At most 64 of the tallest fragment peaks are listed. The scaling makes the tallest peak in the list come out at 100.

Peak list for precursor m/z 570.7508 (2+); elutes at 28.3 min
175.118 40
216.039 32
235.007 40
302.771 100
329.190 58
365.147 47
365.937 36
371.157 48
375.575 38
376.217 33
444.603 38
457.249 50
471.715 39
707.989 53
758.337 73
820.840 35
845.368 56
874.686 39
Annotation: 175.118 [y1 +R]; 329.190 [y3 +PG]; 457.249 [y4 +Q]; 758.337 [y7 +ADD]; 845.368 [y8 +S]; 471.715 [y9++ +P]; 371.157 [y7-NH3++]; 365.147 [b4-H2O]
Ranked matches: {"(pyro)-QSPSADDQPGR": "99%"}
Modified residues: cyclisation to pyroglutamate on the N-terminus
Molecular formula: C45H69N15O20
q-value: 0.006
Protein match: Uncharacterized protein (CHLRE_02g077200v5, A0A2K3E093)
Protein positions: 70-80

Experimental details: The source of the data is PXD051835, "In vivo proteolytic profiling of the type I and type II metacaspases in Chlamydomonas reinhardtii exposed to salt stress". The sample material stems from Chlamydomonas reinhardtii. Recorded for this sample: material: cells; extract: N-terminal peptides enriched by strong cation exchange; mix: wild type (light label) and metacaspase mutant (heavy label). Enzyme used for proteolysis: trypsin. Acquired on Q Exactive HF with HCD.